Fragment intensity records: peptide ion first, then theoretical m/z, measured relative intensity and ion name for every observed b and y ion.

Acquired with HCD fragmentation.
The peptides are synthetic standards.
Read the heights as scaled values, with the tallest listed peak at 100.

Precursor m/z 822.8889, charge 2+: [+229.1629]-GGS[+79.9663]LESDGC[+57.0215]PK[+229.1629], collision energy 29
287.192 7 b1
344.213 11 b2
376.276 12 y1
473.328 90 y2
511.211 9 b3
633.359 11 y3
690.381 100 y4
753.338 12 b5
805.408 15 y5
892.440 22 y6
955.397 26 b7
1021.482 12 y7
1134.566 13 y8

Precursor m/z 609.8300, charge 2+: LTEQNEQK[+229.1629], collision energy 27
215.139 19 b2
376.276 81 y1
438.243 37 y5^2+
472.240 17 b4
502.764 39 y6^2+
504.334 100 y2
553.288 22 y7^2+
586.283 13 b5
633.377 48 y3
715.326 9 b6
747.420 76 y4
875.478 26 y5
1004.521 21 y6

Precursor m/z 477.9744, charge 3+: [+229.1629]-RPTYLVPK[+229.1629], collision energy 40
193.639 2 b1^2+
237.168 16 y2^2+
242.166 1 b2^2+
292.690 6 b3^2+
374.221 19 b4^2+
376.276 38 y1
386.271 11 b1
430.763 26 b5^2+
473.328 100 y2
480.297 6 b6^2+
572.397 5 y3
584.372 2 b3
747.435 15 b4
860.519 19 b5
959.588 6 b6

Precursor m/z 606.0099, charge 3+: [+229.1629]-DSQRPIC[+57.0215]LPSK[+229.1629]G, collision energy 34
345.197 33 b1
358.698 33 b4^2+
543.782 17 b7^2+
600.324 33 b8^2+
617.382 100 y4
736.416 33 y11^2+

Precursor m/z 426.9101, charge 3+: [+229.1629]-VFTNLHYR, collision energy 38
175.119 50 y1
238.124 39 y3^2+
294.666 5 y4^2+
329.239 100 b1
338.182 82 y2
475.241 79 y3
476.307 75 b2
577.355 40 b3
588.325 19 y4
691.398 40 b4
702.368 11 y5
803.416 4 y6
804.482 3 b5
950.484 3 y7

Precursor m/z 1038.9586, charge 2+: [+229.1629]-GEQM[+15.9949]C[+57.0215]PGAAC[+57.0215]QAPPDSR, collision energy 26
175.119 5 y1
262.151 100 y2
287.192 2 b1
416.234 14 b2
474.231 5 y4
544.293 9 b3
571.283 41 y5
642.321 9 y6
691.328 5 b4
770.379 2 y7
851.359 9 b5
930.410 5 y8
1001.447 7 y9
1072.484 2 y10
1076.470 5 b8
1129.505 2 y11
1147.507 5 b9
1226.558 23 y12
1386.589 7 y13
1435.597 5 b11
1506.634 14 b12
1815.766 9 b15

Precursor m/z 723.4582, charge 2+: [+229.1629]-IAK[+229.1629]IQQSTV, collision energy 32
118.086 1 y1
219.134 7 y2
306.166 2 y3
343.254 38 b1
414.291 14 b2
434.225 5 y4
442.820 30 b4^2+
506.850 73 b5^2+
562.283 4 y5
570.879 100 b6^2+
614.395 99 b7^2+
664.919 90 b8^2+
771.549 15 b3
884.633 10 b4
1012.692 10 b5
1032.625 8 y7
1103.662 23 y8
1140.750 3 b6

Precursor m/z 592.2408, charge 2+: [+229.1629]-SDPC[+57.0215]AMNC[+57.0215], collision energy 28
179.048 44 y1
293.091 47 y2
317.202 1 b1
424.132 8 y3
432.229 40 b2
495.169 2 y4
529.282 4 b3
689.313 34 b4
752.252 2 y6
760.350 100 b5
891.390 63 b6
1005.433 28 b7

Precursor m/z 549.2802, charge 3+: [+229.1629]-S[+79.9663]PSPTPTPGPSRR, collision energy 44
175.119 91 y1
258.156 9 y4^2+
286.667 6 y5^2+
331.220 4 y2
335.193 100 y6^2+
385.717 3 y7^2+
397.169 61 b1
434.243 24 y8^2+
515.305 7 y4
533.294 14 y10^2+
572.326 17 y5
576.810 5 y11^2+
581.253 14 b3
625.336 10 y12^2+
669.379 58 y6
770.427 5 y7
779.354 10 b5
867.480 13 y8

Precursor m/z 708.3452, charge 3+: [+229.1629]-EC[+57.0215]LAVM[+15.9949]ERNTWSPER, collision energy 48
175.119 100 y1
304.162 4 y2
359.213 42 b1
401.214 24 y3
488.246 19 y4
519.243 78 b2
523.262 4 y8^2+
587.784 2 y9^2+
632.328 45 b3
674.326 12 y5
703.365 44 b4
746.354 1 y12^2+
775.373 6 y6
802.433 12 b5
889.416 8 y7

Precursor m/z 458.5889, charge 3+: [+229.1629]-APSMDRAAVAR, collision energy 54
175.119 100 y1
246.156 15 y2
301.207 96 b1
322.204 8 y6^2+
345.224 10 y3
398.260 14 b2
416.262 18 y4
444.234 21 b6^2+
445.237 2 y8^2+
479.753 4 b7^2+
485.292 35 b3
487.299 27 y5
515.271 2 b8^2+
616.333 5 b4
731.360 8 b5